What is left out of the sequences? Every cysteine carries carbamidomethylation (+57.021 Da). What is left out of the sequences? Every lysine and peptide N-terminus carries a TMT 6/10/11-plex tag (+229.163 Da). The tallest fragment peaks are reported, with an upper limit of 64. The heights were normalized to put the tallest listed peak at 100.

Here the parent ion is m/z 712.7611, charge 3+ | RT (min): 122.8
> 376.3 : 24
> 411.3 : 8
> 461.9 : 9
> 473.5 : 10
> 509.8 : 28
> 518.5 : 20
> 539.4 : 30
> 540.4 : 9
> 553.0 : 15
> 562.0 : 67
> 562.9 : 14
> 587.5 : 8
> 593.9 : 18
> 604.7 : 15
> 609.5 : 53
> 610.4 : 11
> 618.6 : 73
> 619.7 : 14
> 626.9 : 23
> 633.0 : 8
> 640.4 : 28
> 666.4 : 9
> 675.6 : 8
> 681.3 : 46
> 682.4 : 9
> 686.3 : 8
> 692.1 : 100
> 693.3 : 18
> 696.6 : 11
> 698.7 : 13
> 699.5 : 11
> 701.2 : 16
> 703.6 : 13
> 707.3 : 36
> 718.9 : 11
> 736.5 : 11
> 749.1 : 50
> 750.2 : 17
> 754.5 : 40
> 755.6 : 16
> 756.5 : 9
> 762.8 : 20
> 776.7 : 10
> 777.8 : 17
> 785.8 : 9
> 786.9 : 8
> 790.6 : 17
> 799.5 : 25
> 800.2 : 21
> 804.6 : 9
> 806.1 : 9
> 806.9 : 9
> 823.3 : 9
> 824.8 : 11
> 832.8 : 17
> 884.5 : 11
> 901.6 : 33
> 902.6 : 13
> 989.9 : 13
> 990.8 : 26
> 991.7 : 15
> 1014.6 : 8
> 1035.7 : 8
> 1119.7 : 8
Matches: {"KYATLSLFNTYK": "99%"}
PTMs: only the fixed ones; Mass error: +0.7 ppm; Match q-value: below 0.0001; Protein: Protein PRRC2C (PRRC2C, Q9Y520); Residues: 16-27; Taxon: Homo sapiens; Residues whose order the peaks leave open: Y2-A3
Identified fragments:
376.3,y1+
411.3,b3++
461.9,b4++
518.5,b5++
539.4,y2+
540.4,y2+ iso1
553.0,b6-H2O++
562.0,b6++
587.5,b1+
609.5,b7-H2O++
618.6,b7++
640.4,y3+
692.1,b8++
736.5,y4-H2O+
749.1,b9++
754.5,y4+
755.6,y4+ iso1
790.6,b10-H2O++
799.5,b10++
804.6,b3-NH3+
884.5,y5-NH3+
901.6,y5+
902.6,y5+ iso1
1014.6,y6+
1035.7,b5+

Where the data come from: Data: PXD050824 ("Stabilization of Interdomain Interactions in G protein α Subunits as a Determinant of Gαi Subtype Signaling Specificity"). The sample analysed here came from Homo sapiens. Enzyme used for proteolysis: trypsin. Which instrument and fragmentation? Orbitrap Fusion and CID. Expect fragment mass errors of up to 0.5 m/z.